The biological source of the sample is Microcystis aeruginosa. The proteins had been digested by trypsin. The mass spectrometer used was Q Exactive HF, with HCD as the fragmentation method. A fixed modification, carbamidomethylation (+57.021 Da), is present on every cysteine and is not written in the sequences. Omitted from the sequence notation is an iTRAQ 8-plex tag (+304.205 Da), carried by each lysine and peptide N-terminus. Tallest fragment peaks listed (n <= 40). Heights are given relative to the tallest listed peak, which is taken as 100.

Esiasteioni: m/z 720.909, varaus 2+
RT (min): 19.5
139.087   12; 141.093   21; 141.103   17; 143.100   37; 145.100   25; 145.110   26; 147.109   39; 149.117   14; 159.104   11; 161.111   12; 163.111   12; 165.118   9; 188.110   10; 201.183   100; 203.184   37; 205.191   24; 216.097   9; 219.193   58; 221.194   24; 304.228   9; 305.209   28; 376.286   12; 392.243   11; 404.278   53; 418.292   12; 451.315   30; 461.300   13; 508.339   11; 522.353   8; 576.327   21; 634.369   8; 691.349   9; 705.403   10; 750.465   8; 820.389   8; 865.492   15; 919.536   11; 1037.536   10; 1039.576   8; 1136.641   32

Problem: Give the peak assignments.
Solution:
305.209,cleaved tag
376.286,a1
404.278,b1
451.315,y1
461.300,b2
508.339,y2
576.327,b3
691.349,b4
750.465,y4
820.389,b5
865.492,y5
1037.536,y7

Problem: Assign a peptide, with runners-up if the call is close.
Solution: {"VGN[+0.9840]DELGK": 0.99}

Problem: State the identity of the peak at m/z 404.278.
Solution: The identity of the m/z 404.278 peak is b1: the first residue (V), charge 1+.